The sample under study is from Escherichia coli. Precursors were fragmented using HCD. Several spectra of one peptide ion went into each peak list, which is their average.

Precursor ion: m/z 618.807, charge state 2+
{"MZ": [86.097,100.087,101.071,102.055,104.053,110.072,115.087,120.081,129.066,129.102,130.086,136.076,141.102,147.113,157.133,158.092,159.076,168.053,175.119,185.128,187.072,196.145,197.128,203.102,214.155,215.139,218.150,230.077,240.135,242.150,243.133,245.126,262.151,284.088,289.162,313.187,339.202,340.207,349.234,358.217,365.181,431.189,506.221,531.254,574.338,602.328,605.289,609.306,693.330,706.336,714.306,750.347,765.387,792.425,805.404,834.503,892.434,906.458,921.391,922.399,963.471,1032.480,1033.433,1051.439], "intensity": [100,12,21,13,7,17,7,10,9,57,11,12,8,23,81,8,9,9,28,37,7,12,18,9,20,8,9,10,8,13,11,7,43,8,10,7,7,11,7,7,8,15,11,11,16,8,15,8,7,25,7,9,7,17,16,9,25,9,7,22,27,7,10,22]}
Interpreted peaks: immonium L/I 86.10; a1+ 101.07; immonium E 102.06; y1-NH3+ 158.09; y1+ 175.12; y2-NH3+ 245.13; y2+ 262.15; y4+ 506.22; y5+ 605.29; y6+ 706.34; y7+ 805.40; y8+ 892.43; y9+ 963.47
Leading candidate: QL(diox)ASVTVEDSR - very high
Mods: dioxidation on L2
Molecular formula: C49H85N15O22
Calculated monoisotopic mass: 1235.5994 Da
Source protein: Ribosome-recycling factor (frr, P0A805)
Residues: 53-63
Species: Escherichia coli
Order not shown by the fragments: Q1-L2, E8-D9